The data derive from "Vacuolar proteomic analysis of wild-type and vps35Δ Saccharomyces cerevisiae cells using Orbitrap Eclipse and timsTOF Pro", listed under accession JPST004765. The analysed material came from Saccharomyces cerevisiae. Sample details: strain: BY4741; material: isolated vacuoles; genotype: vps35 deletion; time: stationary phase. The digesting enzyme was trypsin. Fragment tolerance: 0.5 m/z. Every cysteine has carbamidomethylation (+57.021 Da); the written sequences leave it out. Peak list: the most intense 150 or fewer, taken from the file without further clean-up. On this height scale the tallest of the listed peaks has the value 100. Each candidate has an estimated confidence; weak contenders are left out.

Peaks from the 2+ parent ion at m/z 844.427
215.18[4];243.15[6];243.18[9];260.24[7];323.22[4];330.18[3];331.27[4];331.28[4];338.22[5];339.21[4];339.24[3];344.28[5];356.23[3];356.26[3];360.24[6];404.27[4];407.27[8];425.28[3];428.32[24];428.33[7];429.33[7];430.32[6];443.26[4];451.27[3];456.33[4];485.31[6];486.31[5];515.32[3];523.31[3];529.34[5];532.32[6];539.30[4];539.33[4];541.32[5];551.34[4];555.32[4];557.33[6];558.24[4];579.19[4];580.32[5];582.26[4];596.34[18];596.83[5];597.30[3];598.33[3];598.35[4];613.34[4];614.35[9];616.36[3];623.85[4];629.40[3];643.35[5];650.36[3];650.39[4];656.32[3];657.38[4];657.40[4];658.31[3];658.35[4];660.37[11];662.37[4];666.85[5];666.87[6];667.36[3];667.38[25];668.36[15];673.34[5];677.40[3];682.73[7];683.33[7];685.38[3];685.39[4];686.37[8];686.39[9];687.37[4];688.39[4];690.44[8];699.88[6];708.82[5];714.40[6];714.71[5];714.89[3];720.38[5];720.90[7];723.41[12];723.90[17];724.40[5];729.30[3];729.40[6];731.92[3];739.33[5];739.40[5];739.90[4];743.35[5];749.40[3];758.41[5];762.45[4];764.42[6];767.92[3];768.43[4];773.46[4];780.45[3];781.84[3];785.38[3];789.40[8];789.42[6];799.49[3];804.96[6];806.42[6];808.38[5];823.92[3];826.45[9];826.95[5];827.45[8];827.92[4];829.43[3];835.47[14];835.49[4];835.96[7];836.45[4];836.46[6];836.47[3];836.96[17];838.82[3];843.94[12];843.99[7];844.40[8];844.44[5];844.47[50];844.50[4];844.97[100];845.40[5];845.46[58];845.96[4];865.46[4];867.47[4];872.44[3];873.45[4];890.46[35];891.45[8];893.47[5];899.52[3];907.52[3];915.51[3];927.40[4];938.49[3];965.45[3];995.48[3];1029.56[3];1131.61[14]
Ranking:
  ELLSNGAITEEEVQR [very strong]
Molecular formula: C70H118N20O28 | Intensity explained: 18% | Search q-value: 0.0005 | Source protein: Serine/threonine-protein kinase TOR2 (TOR2, P32600) | Taxon: Saccharomyces cerevisiae | Stretches of unproven order: E1-L2, E11-R15
Peak annotations: 215.18 -> a2 | 243.18 -> b2 | 338.22 -> b3-H2O | 356.23 -> b3 | 425.28 -> b4-H2O | 443.26 -> b4 | 529.34 -> a5 | 539.30 -> b5-H2O | 557.33 -> b5 | 596.34 -> b6-H2O | 614.35 -> b6 | 643.35 -> y5-NH3 | 660.37 -> y5 | 685.39 -> b7 | 723.41 -> y13²⁺ | 789.40 -> y6 | 835.47 -> p-H2O²⁺ | 890.46 -> y7 | 891.45 -> y7 M+1 | 899.52 -> b9 | 1131.61 -> y10